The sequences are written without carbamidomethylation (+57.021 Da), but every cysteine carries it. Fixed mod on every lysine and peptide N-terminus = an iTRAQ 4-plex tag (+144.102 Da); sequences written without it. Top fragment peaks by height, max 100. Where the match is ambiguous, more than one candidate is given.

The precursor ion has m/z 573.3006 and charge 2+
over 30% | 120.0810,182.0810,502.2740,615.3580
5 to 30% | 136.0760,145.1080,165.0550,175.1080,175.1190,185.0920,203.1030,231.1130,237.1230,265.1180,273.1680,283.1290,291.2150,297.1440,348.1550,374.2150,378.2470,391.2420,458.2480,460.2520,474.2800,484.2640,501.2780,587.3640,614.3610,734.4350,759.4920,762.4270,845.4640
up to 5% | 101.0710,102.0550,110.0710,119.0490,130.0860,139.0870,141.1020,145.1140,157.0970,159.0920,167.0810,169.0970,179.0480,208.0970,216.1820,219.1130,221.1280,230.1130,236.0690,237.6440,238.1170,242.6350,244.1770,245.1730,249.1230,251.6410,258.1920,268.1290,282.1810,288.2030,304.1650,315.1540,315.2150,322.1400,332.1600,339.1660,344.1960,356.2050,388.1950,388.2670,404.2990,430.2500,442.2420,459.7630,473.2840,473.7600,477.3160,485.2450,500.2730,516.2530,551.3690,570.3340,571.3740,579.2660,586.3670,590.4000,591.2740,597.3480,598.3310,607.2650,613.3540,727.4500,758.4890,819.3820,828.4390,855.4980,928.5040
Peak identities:
m/z 182.0810: y1 +Y
m/z 283.1290: y2 +T
m/z 273.1680: b1 +Q
m/z 374.2150: b2 +T
m/z 502.2740: b3 +Q
m/z 615.3580: b4 +I
m/z 762.4270: b5 +F
m/z 265.1180: y2-H2O
m/z 356.2050: b2-H2O
m/z 484.2640: b3-H2O
m/z 485.2450: b3-NH3
m/z 597.3480: b4-H2O
m/z 598.3310: b4-NH3
m/z 845.4640: b6-H2O
m/z 245.1730: a1
m/z 474.2800: a3
m/z 587.3640: a4
m/z 734.4350: a5
m/z 175.1080: int. TT-CO
m/z 185.0920: int. TT-H2O
m/z 203.1030: int. TT
m/z 221.1280: int. FT-CO
m/z 230.1130: int. TQ
m/z 231.1130: int. FT-H2O
m/z 249.1230: int. FT
m/z 101.0710: imm(Q)
m/z 120.0810: imm(F)
m/z 136.0760: imm(Y)
m/z 145.1080: cleaved tag
Call: QTQIFTTY
Assignment confidence: 0.99
Mods: only the fixed ones; Elemental formula: C50[13C]3H80N11[15N]O16; Peptide ends: one end was not made by the enzyme; Residues whose order the peaks leave open: none

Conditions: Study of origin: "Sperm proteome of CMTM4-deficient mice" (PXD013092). This sample is of Mus musculus origin. Conditions of this sample: material: sperm; itraq mix: Cmtm4 knockout and wild type. Cleavage enzyme: trypsin. The peptides were measured on Q Exactive.